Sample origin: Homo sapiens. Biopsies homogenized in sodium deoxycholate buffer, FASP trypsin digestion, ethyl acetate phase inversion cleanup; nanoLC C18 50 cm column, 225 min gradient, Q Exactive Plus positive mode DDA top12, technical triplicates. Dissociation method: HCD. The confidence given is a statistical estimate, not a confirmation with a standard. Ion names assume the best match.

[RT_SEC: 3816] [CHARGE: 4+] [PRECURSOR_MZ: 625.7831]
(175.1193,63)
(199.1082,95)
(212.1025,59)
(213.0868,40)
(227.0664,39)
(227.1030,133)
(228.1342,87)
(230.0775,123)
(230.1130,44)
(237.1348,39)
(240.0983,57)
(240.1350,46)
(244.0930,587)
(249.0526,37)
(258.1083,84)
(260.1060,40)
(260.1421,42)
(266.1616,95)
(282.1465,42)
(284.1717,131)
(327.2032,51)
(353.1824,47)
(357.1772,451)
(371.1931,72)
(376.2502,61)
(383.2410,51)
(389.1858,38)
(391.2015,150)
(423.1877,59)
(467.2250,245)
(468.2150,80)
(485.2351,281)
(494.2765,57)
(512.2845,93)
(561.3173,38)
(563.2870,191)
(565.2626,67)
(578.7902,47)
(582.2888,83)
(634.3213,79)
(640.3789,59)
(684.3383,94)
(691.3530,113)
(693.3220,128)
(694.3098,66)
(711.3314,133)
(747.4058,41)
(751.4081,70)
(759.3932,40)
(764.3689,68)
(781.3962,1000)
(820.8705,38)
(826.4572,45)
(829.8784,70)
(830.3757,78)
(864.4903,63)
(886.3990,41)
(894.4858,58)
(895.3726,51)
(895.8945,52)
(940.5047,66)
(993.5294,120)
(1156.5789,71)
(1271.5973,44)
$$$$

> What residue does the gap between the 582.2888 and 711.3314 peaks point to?
Observed 129.0426, residue mass 129.0426, matched to glutamate (E).

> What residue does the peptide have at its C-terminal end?
That is lysine (K).

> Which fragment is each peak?
284.1717 y2+ +HK; 383.2410 y3+ +V; 512.2845 y4+ +E; 640.3789 y5+ +K; 826.4572 y6+ +W; 940.5047 y7+ +N; 1156.5789 y9+ +SE; 578.7902 y9++; 1271.5973 y10+ +D; 693.3220 y11++ +N; 829.8784 y14++ +GTD; 258.1083 b2+ +QE; 371.1931 b3+ +L; 485.2351 b4+ +N; 582.2888 b5+ +P; 711.3314 b6+ +E; 266.1616 y2-H2O+; 494.2765 y4-H2O+; 820.8705 y14-H2O++; 886.3990 y15-H2O++; 240.0983 b2-H2O+; 353.1824 b3-H2O+; 467.2250 b4-H2O+; 468.2150 b4-NH3+; 565.2626 b5-NH3+; 694.3098 b6-NH3+; 230.1130 a2+; 357.1772 int ELN; 830.3757 y14++ isotope

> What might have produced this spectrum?
QELNPEMGTDNDSENWKEVHK
Match confidence: 0.99

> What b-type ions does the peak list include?
b2, b3, b4, b5 and b6.

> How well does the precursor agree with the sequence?
Using the theoretical m/z of 625.7816, one obtains an error of +2.4 ppm.